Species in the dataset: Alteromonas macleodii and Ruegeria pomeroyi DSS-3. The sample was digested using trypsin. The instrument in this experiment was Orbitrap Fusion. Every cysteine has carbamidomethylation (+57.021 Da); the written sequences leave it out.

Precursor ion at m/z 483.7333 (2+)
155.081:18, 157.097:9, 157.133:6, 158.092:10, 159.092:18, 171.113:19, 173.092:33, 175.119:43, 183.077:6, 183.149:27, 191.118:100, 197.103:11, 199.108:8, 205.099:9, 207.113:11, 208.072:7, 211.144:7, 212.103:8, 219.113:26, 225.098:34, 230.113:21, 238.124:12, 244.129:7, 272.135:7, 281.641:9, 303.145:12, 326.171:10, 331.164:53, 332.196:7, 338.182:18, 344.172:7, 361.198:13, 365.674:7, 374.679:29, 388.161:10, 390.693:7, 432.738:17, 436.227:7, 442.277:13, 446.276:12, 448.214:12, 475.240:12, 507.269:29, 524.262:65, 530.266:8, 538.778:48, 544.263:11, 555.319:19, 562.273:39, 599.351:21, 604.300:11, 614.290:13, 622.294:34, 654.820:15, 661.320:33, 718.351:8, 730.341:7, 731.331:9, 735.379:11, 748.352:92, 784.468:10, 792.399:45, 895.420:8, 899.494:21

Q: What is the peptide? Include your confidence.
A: AFSHYRW
Posterior probability: 99%
Could also be: n/a

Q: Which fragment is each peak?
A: Imm-W (159.092) | a2 (191.118) | y1 (205.099) | b2 (219.113) | y4^2 (331.164) | y2-NH3 (344.172) | y2 (361.198) | y5-H2O^2 (365.674) | y5^2 (374.679) | int SHY (388.161) | y6^2 (448.214) | y3 (524.262) | int SHYR (544.263) | y4 (661.320) | y5-H2O (730.341) | y5-NH3 (731.331) | y5 (748.352) | y6 (895.420)

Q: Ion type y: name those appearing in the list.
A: y1, y2, y3, y4, y5 and y6.

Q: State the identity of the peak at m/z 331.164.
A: mz=331.164; ion=y4^2; description=the last 4 residues (HYRW), charge 2+

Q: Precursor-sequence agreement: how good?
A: Against the calculated m/z of 483.7327, the error is +1.3 ppm.

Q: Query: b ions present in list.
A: b2.